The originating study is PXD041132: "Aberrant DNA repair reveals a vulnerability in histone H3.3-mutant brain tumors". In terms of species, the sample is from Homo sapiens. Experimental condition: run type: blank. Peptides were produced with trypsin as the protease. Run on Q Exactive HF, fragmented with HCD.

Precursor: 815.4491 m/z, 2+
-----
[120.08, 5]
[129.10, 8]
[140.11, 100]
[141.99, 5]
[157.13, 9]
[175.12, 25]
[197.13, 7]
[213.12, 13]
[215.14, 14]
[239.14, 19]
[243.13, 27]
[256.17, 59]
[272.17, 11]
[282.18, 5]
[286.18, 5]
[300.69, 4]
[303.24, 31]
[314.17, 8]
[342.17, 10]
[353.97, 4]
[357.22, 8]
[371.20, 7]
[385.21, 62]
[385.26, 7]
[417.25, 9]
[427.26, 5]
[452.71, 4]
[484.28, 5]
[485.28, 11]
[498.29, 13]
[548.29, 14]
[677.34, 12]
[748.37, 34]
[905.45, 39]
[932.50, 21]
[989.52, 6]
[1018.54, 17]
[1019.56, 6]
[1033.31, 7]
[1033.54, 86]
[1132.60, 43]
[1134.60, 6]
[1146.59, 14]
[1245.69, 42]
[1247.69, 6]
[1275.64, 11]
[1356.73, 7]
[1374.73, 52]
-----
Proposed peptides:
* AK[Propionyl]ELVTK[Propionyl]AEMLER (confidence 90%)
Precursor mass error: +1.8 ppm | Intensity explained: 61% | Bonds covered: 10 of 12 | Source protein: Melanoma-associated antigen 4 (MAGEA4, P43358)
Ion assignments: {"1033.54": "y8+", "385.21": "b3+", "256.17": "b2+", "1374.73": "y11+", "1132.60": "y9+", "1245.69": "y10+", "748.37": "y6+", "243.13": "int. EL", "175.12": "y1+", "932.50": "y7+", "239.14": "b2-NH3+", "548.29": "y4+", "215.14": "int. EL-CO", "498.29": "b4+", "677.34": "y5+", "417.25": "y3+", "357.22": "a3+", "314.17": "int. K[Propionyl]E", "1356.73": "y11-H2O+", "286.18": "int. TK[Propionyl]", "427.26": "int. K[Propionyl]EL"}